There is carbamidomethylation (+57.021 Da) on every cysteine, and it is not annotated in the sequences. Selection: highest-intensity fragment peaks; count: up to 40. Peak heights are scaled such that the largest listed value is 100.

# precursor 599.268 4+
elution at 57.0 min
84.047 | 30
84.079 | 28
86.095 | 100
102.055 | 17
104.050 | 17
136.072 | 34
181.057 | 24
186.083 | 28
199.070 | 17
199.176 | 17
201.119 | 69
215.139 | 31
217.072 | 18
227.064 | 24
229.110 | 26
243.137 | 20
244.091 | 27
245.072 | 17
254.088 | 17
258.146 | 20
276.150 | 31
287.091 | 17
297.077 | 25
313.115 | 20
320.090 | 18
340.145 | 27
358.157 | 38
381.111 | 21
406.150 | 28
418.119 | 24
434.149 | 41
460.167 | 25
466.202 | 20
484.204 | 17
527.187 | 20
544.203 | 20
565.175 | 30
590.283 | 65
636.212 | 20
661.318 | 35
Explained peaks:
y2 +EK: 276.150
y5 +ANE: 590.283
y6 +A: 661.318
b3 +M[+15.9949]DG: 320.090
b5 +NM: 565.175
b6 +A: 636.212
y2-H2O: 258.146
b2-CH4SO: 199.070
int(LED-H2O): 340.145
int(LED): 358.157
imm E-H2O: 84.047
imm K-NH3: 84.079
imm L/I: 86.095
imm E: 102.055
Possible identities:
#1 M[+15.9949]DGNMAILEDIVEGNDAANEEK: medium, 70%
#2 MDGNM[+15.9949]AILEDIVEGNDAANEEK: very low, 20%
Protein: Neuraminyllactose-binding hemagglutinin (F7218_05985, A0A7K1P149) | Protein positions: 123-144 | Taxon: Helicobacter pylori

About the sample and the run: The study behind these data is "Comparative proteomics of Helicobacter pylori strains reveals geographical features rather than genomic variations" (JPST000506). Sample details: organism: Helicobacter pylori. Digestion enzyme: trypsin.